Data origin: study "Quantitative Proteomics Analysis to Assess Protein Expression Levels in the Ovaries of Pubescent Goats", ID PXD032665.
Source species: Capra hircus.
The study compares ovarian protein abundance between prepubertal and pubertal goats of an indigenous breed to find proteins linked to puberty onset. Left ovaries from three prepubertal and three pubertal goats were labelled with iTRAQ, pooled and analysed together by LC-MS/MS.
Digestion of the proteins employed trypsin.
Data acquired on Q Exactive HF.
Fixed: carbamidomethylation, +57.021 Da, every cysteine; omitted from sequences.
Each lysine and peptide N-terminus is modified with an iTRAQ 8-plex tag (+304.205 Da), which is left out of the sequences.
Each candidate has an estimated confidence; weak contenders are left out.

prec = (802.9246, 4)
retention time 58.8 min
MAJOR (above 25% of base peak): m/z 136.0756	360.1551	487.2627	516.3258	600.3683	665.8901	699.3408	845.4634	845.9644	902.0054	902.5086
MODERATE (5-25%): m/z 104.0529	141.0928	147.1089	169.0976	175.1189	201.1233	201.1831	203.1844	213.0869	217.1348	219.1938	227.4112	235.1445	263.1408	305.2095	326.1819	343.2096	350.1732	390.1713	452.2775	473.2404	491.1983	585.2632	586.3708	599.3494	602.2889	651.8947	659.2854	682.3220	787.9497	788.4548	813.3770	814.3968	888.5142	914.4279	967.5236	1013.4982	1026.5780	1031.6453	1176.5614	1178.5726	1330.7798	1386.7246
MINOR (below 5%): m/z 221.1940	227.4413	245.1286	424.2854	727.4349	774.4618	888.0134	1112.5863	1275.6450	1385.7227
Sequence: FFKPAMPFDLMVYVTNPDGSPAR
Conf.: confident
Not ruled out: none in contention
Mods: only the fixed ones | Calculated monoisotopic mass: 3207.6711 Da | Precursor mass error: -0.5 ppm | Bonds covered: 18 of 22 | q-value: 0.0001
Explained peaks: [(845.9644, "b9(2+) isotope"), (845.4634, "b9(2+)"), (136.0756, "immonium Y"), (902.5086, "b10(2+) isotope"), (487.2627, "y5"), (699.3408, "y7"), (665.8901, "b6(2+)"), (360.1551, "int(PFD)"), (902.0054, "b10(2+)"), (600.3683, "b5(2+)"), (516.3258, "b3(2+)"), (104.0529, "immonium M"), (914.4279, "y9"), (326.1819, "y3-17"), (452.2775, "b1"), (813.3770, "y8"), (1031.6453, "b3"), (967.5236, "b11(2+)"), (602.2889, "y6"), (343.2096, "y3"), (1013.4982, "y10"), (175.1189, "y1"), (599.3494, "b2"), (788.4548, "b8(2+) isotope"), (1176.5614, "y11"), (305.2095, "cleaved tag"), (473.2404, "int(PFDL)"), (169.0976, "int(PA)"), (350.1732, "y7(2+)"), (217.1348, "int(PF-28)"), (659.2854, "int(PAMPFD)"), (1330.7798, "b6"), (213.0869, "int(PD)"), (201.1233, "int(VT)"), (585.2632, "y6-17"), (787.9497, "b8(2+)"), (682.3220, "y7-17"), (424.2854, "a1"), (245.1286, "int(PF)"), (1275.6450, "y12")]